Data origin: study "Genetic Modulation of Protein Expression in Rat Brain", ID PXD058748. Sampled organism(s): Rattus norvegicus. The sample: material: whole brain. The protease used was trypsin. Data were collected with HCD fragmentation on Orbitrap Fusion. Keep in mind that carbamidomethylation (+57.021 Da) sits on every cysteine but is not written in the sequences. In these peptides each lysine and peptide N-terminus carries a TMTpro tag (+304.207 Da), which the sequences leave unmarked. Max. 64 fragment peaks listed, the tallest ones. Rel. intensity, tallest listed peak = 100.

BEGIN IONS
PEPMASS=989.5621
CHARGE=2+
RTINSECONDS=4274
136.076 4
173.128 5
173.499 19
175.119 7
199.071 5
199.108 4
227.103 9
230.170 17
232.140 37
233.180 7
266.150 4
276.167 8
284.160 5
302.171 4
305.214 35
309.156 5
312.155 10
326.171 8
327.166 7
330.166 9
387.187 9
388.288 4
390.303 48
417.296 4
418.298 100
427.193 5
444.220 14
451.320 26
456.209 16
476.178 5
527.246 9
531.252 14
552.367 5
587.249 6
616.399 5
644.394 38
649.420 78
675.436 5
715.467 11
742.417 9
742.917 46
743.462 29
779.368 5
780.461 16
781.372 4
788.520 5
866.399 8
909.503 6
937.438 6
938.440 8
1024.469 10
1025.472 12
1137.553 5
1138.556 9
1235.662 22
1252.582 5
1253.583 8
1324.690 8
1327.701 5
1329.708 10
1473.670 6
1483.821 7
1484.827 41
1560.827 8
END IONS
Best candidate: LPEVPTQEMPTK
Certainty: 99%
Modified residues: only the fixed ones
Formula: C76[13C]14H150N16[15N]4O26S
Error: -0.3 ppm
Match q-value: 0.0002
Observed mass: 1977.110 Da
Explained peaks: 418.298 [b1]; 649.420 [y3]; 390.303 [a1]; 644.394 [b3]; 305.214 [cleaved tag]; 743.462 [b4]; 451.320 [y1]; 1235.662 [y8]; 456.209 [internal-PTQE]; 780.461 [y4]; 715.467 [a4]; 1329.708 [b9]; 227.103 [internal-PE]; 326.171 [internal-PEV]; 1560.827 [y11]; 327.166 [internal-PTQ]; 909.503 [y5]; 587.249 [internal-PTQEM]; 309.156 [internal-PTQ-H2O]; 616.399 [a3]; 552.367 [y2]; 199.108 [internal-PT]